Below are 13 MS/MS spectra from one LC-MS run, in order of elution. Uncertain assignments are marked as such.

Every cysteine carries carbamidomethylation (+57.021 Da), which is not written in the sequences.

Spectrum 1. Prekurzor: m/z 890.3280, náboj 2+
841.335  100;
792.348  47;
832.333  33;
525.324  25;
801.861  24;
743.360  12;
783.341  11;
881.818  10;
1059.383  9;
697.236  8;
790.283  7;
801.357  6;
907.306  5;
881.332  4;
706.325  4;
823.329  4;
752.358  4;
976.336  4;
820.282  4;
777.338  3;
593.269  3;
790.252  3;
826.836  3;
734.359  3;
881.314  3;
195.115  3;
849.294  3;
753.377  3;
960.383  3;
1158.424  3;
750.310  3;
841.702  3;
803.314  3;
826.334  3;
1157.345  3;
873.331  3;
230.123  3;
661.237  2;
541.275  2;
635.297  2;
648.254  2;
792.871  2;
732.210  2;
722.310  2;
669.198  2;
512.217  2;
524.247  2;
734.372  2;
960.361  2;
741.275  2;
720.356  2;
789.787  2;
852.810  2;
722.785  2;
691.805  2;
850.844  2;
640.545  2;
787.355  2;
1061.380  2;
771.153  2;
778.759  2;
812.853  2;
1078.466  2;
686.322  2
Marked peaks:
- y4, 525.324
- y5 +T(+79.97), 706.325
- y6 +S(+79.97), 873.331
- y7 +S, 960.361
- y10++ +HS(+79.97)E, 697.236
- y12++ +GE, 790.283
- b5, 524.247
- b7 +S(+79.97)E, 820.282
- b8 +S, 907.306
- y9-H3PO4, 1158.424
- y10-H3PO4++, 648.254
- y12-H3PO4++, 741.275
- b6-H3PO4, 593.269
- b7-H3PO4, 722.310
- b9-H3PO4, 976.336
- b10-H3PO4, 1157.345
- precursor-H3PO4++, 841.335
- precursor-H2O++, 881.332
- precursor-NH3++, 881.818
Best match: LSGEHS(+79.97)ESS(+79.97)T(+79.97)PRPR
Confidence: 75%
Other contenders: LSGEHS(+79.97)ES(+79.97)ST(+79.97)PRPR [20%]
Positional isomers that this scan does not fully resolve.

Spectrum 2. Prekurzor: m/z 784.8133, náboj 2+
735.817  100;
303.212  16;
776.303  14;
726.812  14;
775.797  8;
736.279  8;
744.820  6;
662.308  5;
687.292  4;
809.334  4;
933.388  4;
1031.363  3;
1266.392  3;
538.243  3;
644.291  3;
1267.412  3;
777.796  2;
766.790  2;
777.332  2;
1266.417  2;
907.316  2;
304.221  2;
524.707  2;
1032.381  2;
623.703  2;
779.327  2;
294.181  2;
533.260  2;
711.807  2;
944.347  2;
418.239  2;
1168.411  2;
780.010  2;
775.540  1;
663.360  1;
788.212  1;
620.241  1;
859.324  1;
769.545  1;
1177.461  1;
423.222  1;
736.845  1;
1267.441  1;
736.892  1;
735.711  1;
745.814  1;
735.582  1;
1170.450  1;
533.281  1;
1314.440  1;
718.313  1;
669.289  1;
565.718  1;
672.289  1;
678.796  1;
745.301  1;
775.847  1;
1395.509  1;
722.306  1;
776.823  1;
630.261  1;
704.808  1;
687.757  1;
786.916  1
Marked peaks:
- y2 +KR, 303.212
- y3 +D, 418.239
- y4 +D, 533.260
- y5 +E, 662.308
- y6 +D, 777.332
- y7 +S(+79.97), 944.347
- y8 +S, 1031.363
- y11++ +VED, 687.757
- y12++ +P, 736.279
- b3 +PPV, 294.181
- b4 +E, 423.222
- b5 +D, 538.243
- b8 +SS(+79.97)D, 907.316
- b11 +EDD, 1266.417
- y5-H2O, 644.291
- y8-H3PO4, 933.388
- y9-H3PO4++, 524.707
- y10-H3PO4, 1177.461
- y12-H3PO4++, 687.292
- b8-H3PO4, 809.334
- b11-H3PO4, 1168.411
- precursor-H3PO4++, 735.817
- precursor-H2O++, 775.797
- precursor-NH3++, 776.303
- b11 13C, 1267.412
Best match: PPVEDSS(+79.97)DEDDKR
Confidence: 60%
Other contenders: PPVEDS(+79.97)SDEDDKR [40%]
Positional isomers that this scan does not fully resolve.

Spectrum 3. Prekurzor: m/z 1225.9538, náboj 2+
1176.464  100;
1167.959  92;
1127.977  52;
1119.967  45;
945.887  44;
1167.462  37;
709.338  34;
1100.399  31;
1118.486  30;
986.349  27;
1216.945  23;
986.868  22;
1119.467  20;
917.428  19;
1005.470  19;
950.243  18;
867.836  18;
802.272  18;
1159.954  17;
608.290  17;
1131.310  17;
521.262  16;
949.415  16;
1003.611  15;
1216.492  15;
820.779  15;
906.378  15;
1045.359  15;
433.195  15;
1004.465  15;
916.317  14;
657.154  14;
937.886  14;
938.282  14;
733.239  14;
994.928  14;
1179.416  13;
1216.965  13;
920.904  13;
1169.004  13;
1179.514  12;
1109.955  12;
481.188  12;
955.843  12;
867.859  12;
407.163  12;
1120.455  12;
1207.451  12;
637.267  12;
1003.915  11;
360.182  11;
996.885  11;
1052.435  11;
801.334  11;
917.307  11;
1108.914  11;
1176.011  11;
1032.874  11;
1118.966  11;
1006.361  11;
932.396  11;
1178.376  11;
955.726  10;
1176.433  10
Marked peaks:
- y5, 521.262
- y6 +S, 608.290
- y7 +T, 709.338
- y9 +HA, 917.428
- y10 +S, 1004.465
- y20++, 1100.399
- b6, 733.239
- y17-H3PO4++, 867.859
- b4-H2O, 433.195
- precursor-H3PO4++, 1176.464
- precursor-NH3++, 1216.945
- y10 13C, 1005.470
Best match: YSISS(+79.97)DNS(+79.97)DTTDSHATSTSASR isolated at M+1
Confidence: 15%
Other contenders: YSISS(+79.97)DNSDT(+79.97)TDSHATSTSASR isolated at M+1 [15%]; YSISS(+79.97)DNSDTT(+79.97)DSHATSTSASR isolated at M+1 [10%]; YSIS(+79.97)SDNSDT(+79.97)TDSHATSTSASR isolated at M+1 [10%]
Positional isomers that this scan does not fully resolve.

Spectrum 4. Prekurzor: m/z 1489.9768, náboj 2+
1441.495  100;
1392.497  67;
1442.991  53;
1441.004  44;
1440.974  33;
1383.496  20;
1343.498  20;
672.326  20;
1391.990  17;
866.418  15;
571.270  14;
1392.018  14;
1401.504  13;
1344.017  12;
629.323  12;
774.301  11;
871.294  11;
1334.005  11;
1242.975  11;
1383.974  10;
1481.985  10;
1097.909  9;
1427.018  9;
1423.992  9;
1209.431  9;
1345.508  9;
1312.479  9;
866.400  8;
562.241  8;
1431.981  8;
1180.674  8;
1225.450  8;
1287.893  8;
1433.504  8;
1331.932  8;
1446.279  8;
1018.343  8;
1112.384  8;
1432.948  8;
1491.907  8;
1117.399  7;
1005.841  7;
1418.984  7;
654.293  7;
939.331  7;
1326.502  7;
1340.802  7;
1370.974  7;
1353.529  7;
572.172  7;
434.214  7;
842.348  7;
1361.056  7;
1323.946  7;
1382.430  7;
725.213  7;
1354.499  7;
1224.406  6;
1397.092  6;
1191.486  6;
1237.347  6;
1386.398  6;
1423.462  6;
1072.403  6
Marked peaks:
- y3 +CVR, 434.214
- y4 +H, 571.270
- y5 +T, 672.326
- y7 +GH, 866.400
- y16++, 1005.841
- y20++, 1287.893
- b5, 572.172
- y18-NH3++, 1112.384
- y22-H3PO4++, 1331.932
- b8-H3PO4, 871.294
- b21-H3PO4++, 1224.406
- precursor-H3PO4++, 1441.004
- precursor-H3PO4++ 13C, 1441.495
Best match: AFGES(+79.97)S(+79.97)TES(+79.97)DEEEEEGCGHTHCVR
Confidence: 55%
Other contenders: AFGES(+79.97)ST(+79.97)ES(+79.97)DEEEEEGCGHTHCVR [20%]; AFGESS(+79.97)T(+79.97)ES(+79.97)DEEEEEGCGHTHCVR [5%]
Positional isomers that this scan does not fully resolve.

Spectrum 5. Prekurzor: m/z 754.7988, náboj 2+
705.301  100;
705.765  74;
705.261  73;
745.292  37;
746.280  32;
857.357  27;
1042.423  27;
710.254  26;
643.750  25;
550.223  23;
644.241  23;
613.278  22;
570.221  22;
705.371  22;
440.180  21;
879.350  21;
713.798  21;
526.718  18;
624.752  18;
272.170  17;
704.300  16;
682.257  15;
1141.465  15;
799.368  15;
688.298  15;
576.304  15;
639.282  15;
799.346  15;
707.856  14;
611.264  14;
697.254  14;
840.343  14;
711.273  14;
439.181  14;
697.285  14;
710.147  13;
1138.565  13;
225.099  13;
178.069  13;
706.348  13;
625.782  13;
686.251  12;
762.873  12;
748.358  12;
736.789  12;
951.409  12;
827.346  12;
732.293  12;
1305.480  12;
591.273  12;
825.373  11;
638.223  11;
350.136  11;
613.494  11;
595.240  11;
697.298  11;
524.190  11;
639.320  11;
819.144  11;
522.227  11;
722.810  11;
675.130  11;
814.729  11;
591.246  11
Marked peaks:
- y4, 439.181
- y6 +TA, 611.264
- y8 +TS, 799.346
- b5, 550.223
- b6 +C, 710.254
- a5, 522.227
- a6, 682.257
- precursor-NH3++, 746.280
Best match: ATS(+79.97)PLCTSTASM(+15.99)VS
Confidence: 40%

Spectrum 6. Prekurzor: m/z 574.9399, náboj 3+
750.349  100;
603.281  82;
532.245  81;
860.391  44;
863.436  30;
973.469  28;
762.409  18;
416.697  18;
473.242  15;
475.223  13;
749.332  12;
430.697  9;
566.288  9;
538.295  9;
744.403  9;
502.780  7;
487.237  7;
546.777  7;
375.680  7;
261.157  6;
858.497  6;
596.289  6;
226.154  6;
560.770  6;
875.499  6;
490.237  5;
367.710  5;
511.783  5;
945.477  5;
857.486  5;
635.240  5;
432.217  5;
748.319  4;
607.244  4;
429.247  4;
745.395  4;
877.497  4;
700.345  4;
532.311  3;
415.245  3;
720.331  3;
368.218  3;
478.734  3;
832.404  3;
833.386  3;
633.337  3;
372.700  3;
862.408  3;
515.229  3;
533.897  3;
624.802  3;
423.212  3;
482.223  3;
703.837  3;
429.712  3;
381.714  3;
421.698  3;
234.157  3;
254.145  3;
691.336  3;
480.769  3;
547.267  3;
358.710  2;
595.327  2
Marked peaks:
- y4, 475.223
- y5 +G, 532.245
- y6 +A, 603.281
- y7 +F, 750.349
- y7++, 375.680
- y8 +I, 863.436
- y8++, 432.217
- y14++, 749.332
- b2 +PK, 226.154
- b8, 860.391
- b8++, 430.697
- b9 +I, 973.469
- b9++, 487.237
- b10++ +F, 560.770
- b11++ +A, 596.289
- b12++ +G, 624.802
- y5-NH3, 515.229
- y8-H2O++, 423.212
- y9-NH3, 945.477
- y9-NH3++, 473.242
- y14-H3PO4++, 700.345
- b6-H3PO4, 566.288
- b8-H3PO4, 762.409
- b8-H3PO4++, 381.714
- b8-H2O++, 421.698
- b9-H3PO4, 875.499
- b9-NH3++, 478.734
- b10-H3PO4++, 511.783
- IF internal, 261.157
- PSSS(+79.97)PV internal, 635.240
Best match: PKPSSS(+79.97)PVIFAGGQDR
Confidence: 60%
Other contenders: PKPSS(+79.97)SPVIFAGGQDR [20%]; PKPS(+79.97)SSPVIFAGGQDR [10%]
Positional isomers that this scan does not fully resolve.

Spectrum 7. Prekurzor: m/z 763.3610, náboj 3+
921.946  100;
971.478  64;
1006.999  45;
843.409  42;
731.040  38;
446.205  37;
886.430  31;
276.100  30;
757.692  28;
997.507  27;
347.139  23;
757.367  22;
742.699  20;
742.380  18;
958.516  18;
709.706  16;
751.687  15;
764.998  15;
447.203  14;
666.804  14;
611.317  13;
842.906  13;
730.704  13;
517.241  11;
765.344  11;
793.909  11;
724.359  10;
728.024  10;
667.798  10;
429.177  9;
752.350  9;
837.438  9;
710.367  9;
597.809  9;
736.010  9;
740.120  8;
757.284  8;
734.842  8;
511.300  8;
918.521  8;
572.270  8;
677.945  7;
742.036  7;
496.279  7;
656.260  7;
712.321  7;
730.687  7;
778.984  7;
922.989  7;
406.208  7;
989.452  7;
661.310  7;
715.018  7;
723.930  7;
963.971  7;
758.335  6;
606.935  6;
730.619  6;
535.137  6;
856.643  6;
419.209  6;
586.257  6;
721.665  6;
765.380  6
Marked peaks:
- y6, 742.380
- y9 +PSA, 997.507
- y12++ +PAS(+79.97), 666.804
- y15++ +PVR, 842.906
- y16++ +S, 886.430
- y17++ +A, 921.946
- y18++ +V, 971.478
- y19++ +A, 1006.999
- b2 +M(+15.99)Q, 276.100
- b3 +A, 347.139
- b4 +V, 446.205
- b5 +A, 517.241
- y16-H3PO4++, 837.438
- b4-NH3, 429.177
- b6-H2O, 586.257
- b15-NH3++, 765.344
- precursor-H3PO4+++, 730.704
- precursor-CH4SO+++, 742.036
- precursor-H2O+++, 757.367
- precursor-NH3+++, 757.692
Best match: M(+15.99)QAVASPVRPAS(+79.97)PSAPLQDNR
Confidence: 85%

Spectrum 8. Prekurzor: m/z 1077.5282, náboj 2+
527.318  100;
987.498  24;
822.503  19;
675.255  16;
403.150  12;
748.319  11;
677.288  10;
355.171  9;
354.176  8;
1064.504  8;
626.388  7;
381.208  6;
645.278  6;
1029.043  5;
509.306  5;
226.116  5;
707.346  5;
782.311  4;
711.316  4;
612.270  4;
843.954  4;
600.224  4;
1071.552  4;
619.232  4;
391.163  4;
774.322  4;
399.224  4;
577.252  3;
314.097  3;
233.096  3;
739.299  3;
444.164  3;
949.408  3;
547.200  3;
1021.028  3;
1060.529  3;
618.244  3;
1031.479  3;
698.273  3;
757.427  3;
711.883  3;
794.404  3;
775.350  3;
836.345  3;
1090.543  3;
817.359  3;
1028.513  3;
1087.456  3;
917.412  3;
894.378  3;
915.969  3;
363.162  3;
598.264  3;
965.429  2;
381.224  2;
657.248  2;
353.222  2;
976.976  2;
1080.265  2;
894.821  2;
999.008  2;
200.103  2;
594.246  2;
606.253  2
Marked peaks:
- y5, 527.318
- y6 +V, 626.388
- y8 +PV, 822.503
- y10 +TS(+79.97), 1090.543
- b2 +PQ, 226.116
- b3 +Q, 354.176
- b6 +PQQ, 707.346
- b8 +EE, 965.429
- b9 +V, 1064.504
- y5-H2O, 509.306
- y17-H3PO4++, 915.969
Best match: PQQPQQEEVTS(+79.97)PVVPPSVK
Confidence: 80%
Other contenders: PQQPQQEEVT(+79.97)SPVVPPSVK [5%]
Positional isomers that this scan does not fully resolve.

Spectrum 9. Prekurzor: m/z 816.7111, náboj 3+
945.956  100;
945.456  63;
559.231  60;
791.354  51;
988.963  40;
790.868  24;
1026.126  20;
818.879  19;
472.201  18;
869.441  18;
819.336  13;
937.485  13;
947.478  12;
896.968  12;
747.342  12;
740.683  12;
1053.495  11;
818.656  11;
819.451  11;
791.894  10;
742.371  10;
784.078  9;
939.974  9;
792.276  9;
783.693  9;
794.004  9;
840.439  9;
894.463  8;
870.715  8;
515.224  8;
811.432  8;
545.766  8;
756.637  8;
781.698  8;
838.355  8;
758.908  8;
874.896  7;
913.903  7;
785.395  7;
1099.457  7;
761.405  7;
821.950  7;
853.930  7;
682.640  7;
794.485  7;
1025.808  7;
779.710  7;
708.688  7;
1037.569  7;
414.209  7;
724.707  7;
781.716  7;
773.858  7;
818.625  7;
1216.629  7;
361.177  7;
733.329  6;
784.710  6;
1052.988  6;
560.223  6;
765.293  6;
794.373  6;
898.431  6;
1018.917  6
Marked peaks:
- y9, 1037.569
- y13++, 747.342
- y14++ +S, 790.868
- y17++ +PLV, 945.456
- y18++ +S, 988.963
- y19++ +Q, 1052.988
- y20+++ +D, 740.683
- b4, 472.201
- b5 +S, 559.231
- y18-H3PO4++, 939.974
- y17++ 13C, 945.956
- y19++ 13C, 1053.495
Best match: DLDQSPLVSSSDS(+79.97)PPRPQPAFK
Confidence: 50%

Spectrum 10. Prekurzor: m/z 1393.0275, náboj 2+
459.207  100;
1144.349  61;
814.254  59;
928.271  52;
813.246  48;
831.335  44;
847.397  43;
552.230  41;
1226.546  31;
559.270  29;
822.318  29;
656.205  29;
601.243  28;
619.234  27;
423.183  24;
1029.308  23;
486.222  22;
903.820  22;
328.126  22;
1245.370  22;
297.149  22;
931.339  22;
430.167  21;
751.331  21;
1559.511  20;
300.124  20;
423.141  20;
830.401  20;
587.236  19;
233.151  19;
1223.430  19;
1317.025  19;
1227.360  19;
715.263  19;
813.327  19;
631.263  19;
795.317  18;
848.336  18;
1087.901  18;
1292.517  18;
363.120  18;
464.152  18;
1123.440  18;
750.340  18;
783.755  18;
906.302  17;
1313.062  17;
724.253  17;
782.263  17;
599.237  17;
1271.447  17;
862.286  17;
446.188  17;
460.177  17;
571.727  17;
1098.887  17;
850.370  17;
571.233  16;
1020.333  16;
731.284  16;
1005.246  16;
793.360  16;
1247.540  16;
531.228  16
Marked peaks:
- y2 +TL, 233.151
- y7, 847.397
- y10 +YTD, 1226.546
- b6, 813.246
- b7 +D, 928.271
- b8 +T, 1029.308
- b9 +D, 1144.349
- b10 +T, 1245.370
- b14, 1559.511
- y4-H2O, 459.207
- b6-H3PO4, 715.263
- b8-H3PO4, 931.339
- b10-H2O, 1227.360
- b14-H3PO4++, 731.284
- DQEL internal, 486.222
Best match: HTS(+79.97)DYEDTDTEGGAYTDQELDETL
Confidence: 50%
Other contenders: HT(+79.97)SDYEDTDTEGGAYTDQELDETL [25%]; HTSDY(+79.97)EDTDTEGGAYTDQELDETL [10%]
Positional isomers that this scan does not fully resolve.

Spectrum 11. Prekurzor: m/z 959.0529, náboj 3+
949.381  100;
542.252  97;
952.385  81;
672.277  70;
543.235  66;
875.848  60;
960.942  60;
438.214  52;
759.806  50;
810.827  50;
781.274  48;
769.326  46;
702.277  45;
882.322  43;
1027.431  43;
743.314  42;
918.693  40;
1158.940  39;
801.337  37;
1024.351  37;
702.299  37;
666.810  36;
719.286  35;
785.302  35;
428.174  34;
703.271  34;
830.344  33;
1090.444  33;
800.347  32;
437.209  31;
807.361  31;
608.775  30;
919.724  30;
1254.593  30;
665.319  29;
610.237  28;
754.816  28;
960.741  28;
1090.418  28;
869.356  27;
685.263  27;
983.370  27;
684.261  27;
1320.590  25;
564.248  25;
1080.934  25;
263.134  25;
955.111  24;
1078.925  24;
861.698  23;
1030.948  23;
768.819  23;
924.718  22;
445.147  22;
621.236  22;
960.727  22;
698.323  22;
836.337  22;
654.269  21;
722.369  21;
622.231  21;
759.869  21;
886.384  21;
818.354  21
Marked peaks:
- y6, 542.252
- y7 +C, 702.277
- y8 +Q, 830.344
- y10 +EM, 1090.418
- b6, 543.235
- b7 +E, 672.277
- b8 +A, 743.314
- b11 +GGS(+79.97), 1024.351
- y5-NH3, 428.174
- b7-H2O, 654.269
- b12-H3PO4, 1027.431
- PPGNA internal, 437.209
Best match: DGAELGEAGGS(+79.97)TPNTVTM(+15.99)EMQCPPGNAS isolated at M+1
Confidence: 75%
Other contenders: DGAELGEAGGS(+79.97)TPNTVTMEM(+15.99)QCPPGNAS isolated at M+1 [10%]
Positional isomers that this scan does not fully resolve.

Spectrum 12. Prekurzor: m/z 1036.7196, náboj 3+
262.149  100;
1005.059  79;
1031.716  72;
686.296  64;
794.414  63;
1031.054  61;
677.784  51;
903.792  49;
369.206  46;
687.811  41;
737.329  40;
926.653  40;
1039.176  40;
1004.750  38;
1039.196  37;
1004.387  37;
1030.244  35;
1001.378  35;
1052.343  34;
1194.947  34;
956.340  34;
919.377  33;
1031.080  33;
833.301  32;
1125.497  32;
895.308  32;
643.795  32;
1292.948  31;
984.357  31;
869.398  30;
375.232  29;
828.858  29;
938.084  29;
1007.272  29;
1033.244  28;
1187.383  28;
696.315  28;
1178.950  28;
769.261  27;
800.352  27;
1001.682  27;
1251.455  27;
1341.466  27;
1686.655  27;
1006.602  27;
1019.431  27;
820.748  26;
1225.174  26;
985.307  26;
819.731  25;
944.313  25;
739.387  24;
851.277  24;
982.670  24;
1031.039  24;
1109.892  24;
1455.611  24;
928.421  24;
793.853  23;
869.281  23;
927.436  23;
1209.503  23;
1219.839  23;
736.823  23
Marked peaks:
- y2 +SR, 262.149
- y3 +L, 375.232
- y6++ +TFN, 369.206
- y7 +G, 794.414
- y22++, 1341.466
- precursor-NH3+++, 1031.054
Best match: ELAIT(+79.97)DSEHSDAEVS(+79.97)CT(+79.97)DNGTFNLSR
Confidence: 10%
Other contenders: ELAIT(+79.97)DS(+79.97)EHS(+79.97)DAEVSCTDNGTFNLSR [10%]; ELAIT(+79.97)DS(+79.97)EHSDAEVS(+79.97)CTDNGTFNLSR [5%]; ELAIT(+79.97)DSEHS(+79.97)DAEVS(+79.97)CTDNGTFNLSR [5%]
Positional isomers that this scan does not fully resolve.

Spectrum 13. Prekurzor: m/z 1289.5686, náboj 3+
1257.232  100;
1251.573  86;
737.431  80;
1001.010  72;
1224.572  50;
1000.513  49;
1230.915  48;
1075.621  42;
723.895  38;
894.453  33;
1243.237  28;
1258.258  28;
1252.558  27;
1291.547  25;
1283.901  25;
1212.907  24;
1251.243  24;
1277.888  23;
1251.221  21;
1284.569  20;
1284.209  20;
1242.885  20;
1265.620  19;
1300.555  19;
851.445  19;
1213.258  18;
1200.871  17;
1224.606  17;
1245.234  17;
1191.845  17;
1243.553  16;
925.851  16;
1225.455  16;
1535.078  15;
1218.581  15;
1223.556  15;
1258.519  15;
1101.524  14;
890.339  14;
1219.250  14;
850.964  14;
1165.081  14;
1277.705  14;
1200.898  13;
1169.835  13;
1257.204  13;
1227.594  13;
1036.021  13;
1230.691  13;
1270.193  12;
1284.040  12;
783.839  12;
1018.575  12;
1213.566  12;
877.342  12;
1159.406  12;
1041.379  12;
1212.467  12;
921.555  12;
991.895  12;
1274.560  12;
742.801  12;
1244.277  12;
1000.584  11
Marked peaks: none made
Best match: unassigned

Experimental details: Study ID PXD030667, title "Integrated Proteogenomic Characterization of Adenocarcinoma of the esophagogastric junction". The origin of the sample is Homo sapiens. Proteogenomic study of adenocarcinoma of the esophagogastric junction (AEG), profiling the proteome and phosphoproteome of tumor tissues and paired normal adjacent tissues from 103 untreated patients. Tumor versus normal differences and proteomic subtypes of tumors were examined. The digesting enzyme was trypsin. The mass spectrometer was autoflex.